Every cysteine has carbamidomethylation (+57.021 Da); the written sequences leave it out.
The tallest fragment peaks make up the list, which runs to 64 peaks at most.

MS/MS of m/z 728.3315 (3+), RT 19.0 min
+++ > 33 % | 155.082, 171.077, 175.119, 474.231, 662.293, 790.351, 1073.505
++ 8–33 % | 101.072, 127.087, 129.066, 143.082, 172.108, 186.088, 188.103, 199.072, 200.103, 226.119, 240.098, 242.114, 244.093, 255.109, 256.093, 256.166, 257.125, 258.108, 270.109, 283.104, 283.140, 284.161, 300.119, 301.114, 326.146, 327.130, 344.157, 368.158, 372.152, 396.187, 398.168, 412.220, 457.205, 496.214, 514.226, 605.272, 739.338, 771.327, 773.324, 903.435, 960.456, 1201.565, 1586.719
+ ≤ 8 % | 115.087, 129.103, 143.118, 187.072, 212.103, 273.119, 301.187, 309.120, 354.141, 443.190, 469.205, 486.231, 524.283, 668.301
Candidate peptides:
- GDAGAPGAP(ox)GSQGAP(ox)GLQGMP(ox)GER, 0.65
- GDAGAP(ox)GAPGSQGAP(ox)GLQGMP(ox)GER, 0.05
The peaks do not settle the modification site.
Precursor neutral mass: 2181.973 Da
Peaks accounted for for the leading candidate: 101.07 (Imm-Q), 127.09 (internal-PG-CO), 129.07 (internal-AG), 143.08 (internal-P(ox)G-CO), 155.08 (internal-PG), 171.08 (internal-P(ox)G), 175.12 (y1), 186.09 (internal-QG), 187.07 (internal-DA), 200.10 (internal-AGA), 226.12 (internal-GAP), 240.10 (internal-P(ox)GS-H2O), 242.11 (internal-GAP(ox)), 244.09 (b3), 257.13 (internal-QGA), 258.11 (internal-P(ox)GS), 273.12 (a4), 283.10 (b4-H2O), 283.14 (internal-GAPG), 284.16 (internal-P(ox)GL), 300.12 (internal-P(ox)GE), 301.11 (b4), 344.16 (y3-NH3), 354.14 (b5-H2O), 372.15 (b5), 396.19 (internal-PGAP(ox)G), 412.22 (internal-P(ox)GLQ), 443.19 (internal-P(ox)GSQG), 457.21 (y4-NH3), 469.21 (b6), 474.23 (y4), 514.23 (internal-P(ox)GSQGA), 605.27 (y5), 662.29 (y6), 773.32 (y7-NH3), 790.35 (y7), 903.44 (y8), 960.46 (y9), 1073.51 (y10), 1201.57 (y12), 1586.72 (y16)

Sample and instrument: The analysed material came from Equus caballus. The sample: material: superficial digital flexor tendon interfascicular matrix; time: 1-2 years. Proteins were subjected to digestion with trypsin. Instrument | Q Exactive.